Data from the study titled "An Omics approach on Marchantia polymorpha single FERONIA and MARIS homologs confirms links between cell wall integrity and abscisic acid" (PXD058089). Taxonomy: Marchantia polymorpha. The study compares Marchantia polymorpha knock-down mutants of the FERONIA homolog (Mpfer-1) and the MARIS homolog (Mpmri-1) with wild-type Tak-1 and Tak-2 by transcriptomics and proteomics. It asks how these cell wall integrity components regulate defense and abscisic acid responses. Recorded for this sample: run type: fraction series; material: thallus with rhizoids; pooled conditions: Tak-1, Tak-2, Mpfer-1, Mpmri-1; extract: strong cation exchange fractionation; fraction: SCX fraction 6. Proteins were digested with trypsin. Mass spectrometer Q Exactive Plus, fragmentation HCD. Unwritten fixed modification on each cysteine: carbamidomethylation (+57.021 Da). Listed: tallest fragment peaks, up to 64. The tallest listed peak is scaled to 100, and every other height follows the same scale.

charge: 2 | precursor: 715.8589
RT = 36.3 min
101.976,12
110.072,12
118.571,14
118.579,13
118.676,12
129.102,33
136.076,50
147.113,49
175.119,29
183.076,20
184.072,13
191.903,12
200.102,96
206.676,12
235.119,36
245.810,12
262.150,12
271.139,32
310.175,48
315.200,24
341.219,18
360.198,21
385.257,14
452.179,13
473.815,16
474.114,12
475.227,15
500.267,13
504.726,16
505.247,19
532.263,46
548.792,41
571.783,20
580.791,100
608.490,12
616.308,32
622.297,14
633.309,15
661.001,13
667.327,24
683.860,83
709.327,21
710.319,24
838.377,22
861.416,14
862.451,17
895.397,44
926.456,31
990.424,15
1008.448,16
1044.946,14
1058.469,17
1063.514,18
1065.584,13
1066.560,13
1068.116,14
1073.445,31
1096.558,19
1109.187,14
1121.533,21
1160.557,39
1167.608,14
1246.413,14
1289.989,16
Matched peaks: 110.072 is imm. H, 129.102 is y1-H2O, 136.076 is imm. Y, 147.113 is y1, 183.076 is b2-NH3, 200.102 is b2, 235.119 is int. PH, 271.139 is b3, 310.175 is y2, 500.267 is y8-CH4SO 2+, 504.726 is b9 2+, 505.247 is b5, 532.263 is y8 2+, 548.792 is y9-CH4SO 2+, 571.783 is y9-H2O 2+, 580.791 is y9 2+, 616.308 is y10 2+, 633.309 is b6, 683.860 is precursor-CH4SO 2+, 861.416 is b8, 926.456 is y7, 990.424 is b9-H2O, 1008.448 is b9, 1063.514 is y8, 1121.533 is b10, 1160.557 is y9, 1167.608 is y10-CH4SO
Interpretation: AQAPHQVEM[Oxidation]IYK (confidence 0.99)
Modifications: oxidation on M9; Chemical formula: C63H99N17O19S; Precursor mass error: +0.6 ppm; Share of listed intensity explained: 60%; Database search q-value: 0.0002; Precursor neutral mass: 1429.703 Da; Order taken from the database: A1-Q2, V7-E8